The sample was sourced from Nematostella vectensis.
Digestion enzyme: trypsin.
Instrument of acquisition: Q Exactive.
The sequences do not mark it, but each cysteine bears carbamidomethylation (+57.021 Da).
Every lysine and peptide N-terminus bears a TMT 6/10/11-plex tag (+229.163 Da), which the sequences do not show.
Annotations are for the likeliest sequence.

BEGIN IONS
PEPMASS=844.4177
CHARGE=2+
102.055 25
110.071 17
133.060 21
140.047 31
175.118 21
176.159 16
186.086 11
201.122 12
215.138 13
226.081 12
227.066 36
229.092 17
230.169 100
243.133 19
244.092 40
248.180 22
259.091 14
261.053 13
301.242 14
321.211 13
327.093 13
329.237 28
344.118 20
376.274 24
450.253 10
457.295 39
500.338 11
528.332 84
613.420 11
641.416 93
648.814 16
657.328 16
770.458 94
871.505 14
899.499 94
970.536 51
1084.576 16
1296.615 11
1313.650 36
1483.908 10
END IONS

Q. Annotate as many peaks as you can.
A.
102.055: immonium E
133.060: y1
186.086: int(AN)
215.138: int(LE-CO)
229.092: int(NN)
230.169: intact tag
243.133: int(LE)
244.092: y2-H2O
259.091: int(EE)
301.242: a1
329.237: b1
344.118: int(NND)
457.295: b2
500.338: a3
528.332: b3
613.420: a4
641.416: b4
770.458: b5
871.505: a6
899.499: b6
970.536: b7
1084.576: b8
1296.615: b10-NH3
1313.650: b10

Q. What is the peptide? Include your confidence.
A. VQALEEANNDLEN
Match confidence: 99%

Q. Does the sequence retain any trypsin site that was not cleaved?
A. Missed sites: 0.